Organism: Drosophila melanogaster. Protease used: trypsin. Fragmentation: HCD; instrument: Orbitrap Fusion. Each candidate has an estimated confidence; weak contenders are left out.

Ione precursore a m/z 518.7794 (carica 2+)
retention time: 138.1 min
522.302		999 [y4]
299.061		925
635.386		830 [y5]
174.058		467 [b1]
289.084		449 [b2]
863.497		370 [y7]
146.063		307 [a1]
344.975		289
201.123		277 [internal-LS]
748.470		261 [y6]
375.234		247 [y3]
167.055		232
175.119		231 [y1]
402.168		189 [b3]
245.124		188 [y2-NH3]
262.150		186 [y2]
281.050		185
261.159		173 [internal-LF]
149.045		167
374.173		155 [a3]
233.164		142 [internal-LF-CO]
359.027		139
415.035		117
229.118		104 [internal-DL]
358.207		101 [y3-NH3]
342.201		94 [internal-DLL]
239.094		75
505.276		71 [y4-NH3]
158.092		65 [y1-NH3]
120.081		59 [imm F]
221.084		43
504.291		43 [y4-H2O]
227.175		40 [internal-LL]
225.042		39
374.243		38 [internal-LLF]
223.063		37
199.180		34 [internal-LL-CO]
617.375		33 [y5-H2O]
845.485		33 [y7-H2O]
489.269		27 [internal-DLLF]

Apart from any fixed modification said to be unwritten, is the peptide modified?
Modified: yes (acetylation on the N-terminus).

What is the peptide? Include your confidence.
(+42.01)-MDLLFLSR
Conf.: high, 99%
Next best: none

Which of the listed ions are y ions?
y1, y2, y3, y4, y5, y6 and y7.

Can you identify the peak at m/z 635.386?
m/z 635.386 is due to y5, that is, the last 5 residues (LFLSR), charge 1+.

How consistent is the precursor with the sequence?
The calculated m/z equals 518.7784; accordingly, the error equals +1.9 ppm.